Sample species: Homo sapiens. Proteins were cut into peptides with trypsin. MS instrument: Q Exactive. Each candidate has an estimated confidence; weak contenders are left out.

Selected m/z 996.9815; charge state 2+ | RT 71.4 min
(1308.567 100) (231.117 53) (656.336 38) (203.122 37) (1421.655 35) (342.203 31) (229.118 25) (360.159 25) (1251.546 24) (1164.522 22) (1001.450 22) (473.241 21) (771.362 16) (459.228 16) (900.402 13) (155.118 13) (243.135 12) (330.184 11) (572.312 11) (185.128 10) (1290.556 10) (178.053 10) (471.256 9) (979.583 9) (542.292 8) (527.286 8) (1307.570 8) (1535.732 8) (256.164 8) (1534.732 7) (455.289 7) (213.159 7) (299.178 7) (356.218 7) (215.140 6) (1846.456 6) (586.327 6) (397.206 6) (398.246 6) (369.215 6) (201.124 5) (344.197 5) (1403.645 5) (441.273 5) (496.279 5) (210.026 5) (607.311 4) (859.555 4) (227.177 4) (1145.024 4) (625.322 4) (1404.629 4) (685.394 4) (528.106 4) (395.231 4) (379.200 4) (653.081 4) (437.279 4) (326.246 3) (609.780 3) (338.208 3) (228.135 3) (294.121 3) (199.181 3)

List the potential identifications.
1) VMVELLGSYTEDNASQAR[Label:13C(6)15N(4)] 0.99

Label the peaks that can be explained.
185.128 is y1, 256.164 is y2, 471.256 is y4, 542.292 is y5, 656.336 is y6, 771.362 is y7, 900.402 is y8, 1001.450 is y9, 1164.522 is y10, 1251.546 is y11, 1308.567 is y12, 1421.655 is y13, 1534.732 is y14, 231.117 is b2, 330.184 is b3, 459.228 is b4, 572.312 is b5, 685.394 is b6, 1290.556 is y12-H2O, 1403.645 is y13-H2O, 1404.629 is y13-NH3, 203.122 is a2, 199.181 is internal-LL-CO, 201.124 is internal-VE-CO, 215.140 is internal-EL-CO, 227.177 is internal-LL, 229.118 is internal-VE, 243.135 is internal-EL, 338.208 is internal-ELL-H2O, 342.203 is internal-VEL, 356.218 is internal-ELL, 360.159 is internal-MVE, 455.289 is internal-VELL, 473.241 is internal-MVEL, 1535.732 is y14+i

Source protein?
Eukaryotic translation initiation factor 3 subunit M (EIF3M, Q7L2H7), residues 184 to 201.

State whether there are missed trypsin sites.
There are none.